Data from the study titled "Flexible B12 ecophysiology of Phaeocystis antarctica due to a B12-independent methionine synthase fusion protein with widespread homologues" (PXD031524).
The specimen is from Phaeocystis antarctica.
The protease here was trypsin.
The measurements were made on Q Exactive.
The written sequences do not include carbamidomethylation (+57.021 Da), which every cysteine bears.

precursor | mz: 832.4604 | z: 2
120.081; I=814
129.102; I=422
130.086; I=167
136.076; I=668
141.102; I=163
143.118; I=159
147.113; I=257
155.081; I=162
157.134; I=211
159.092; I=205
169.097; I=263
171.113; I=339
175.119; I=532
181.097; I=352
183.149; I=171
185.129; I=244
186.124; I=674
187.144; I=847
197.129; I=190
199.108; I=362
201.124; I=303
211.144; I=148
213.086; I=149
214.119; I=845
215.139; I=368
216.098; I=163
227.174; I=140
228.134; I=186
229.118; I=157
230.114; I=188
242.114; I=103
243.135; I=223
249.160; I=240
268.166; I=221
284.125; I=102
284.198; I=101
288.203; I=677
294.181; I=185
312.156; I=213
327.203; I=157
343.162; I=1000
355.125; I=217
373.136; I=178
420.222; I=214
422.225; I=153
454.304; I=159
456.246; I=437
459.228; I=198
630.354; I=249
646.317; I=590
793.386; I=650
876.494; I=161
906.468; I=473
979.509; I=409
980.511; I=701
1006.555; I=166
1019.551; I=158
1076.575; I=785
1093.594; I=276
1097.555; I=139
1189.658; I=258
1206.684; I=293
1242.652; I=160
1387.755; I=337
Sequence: LYPTIGLLFPEGTSR
ID confidence: secure, 99%
Close rivals: none close
PTMs: none
Chemical formula: C78H122N18O22
Precursor mass error: +4.9 ppm
Cleavages seen: 9 of 14
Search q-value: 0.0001
Source protein: V-type proton ATPase subunit (PANT1444_LOCUS169, A0A7S0DV04)
Observed mass: 1662.906 Da
Explained peaks: 120.081 = imm. F | 136.076 = imm. Y | 175.119 = y1 | 249.160 = a2 | 284.125 = int(PEG) | 284.198 = int(IGL) | 420.222 = y4 | 646.317 = y6 | 793.386 = y7 | 906.468 = y8 | 1019.551 = y9 | 1076.575 = y10 | 1189.658 = y11 | 1387.755 = y13
Likely interfering peptide: NVEIILPVDFVTSSK, charge 2, m/z 830.96; its peaks: 147.113 = y1 | 214.119 = b2 | 343.162 = b3 | 422.225 = y4 | 456.246 = b4 | 979.509 = y9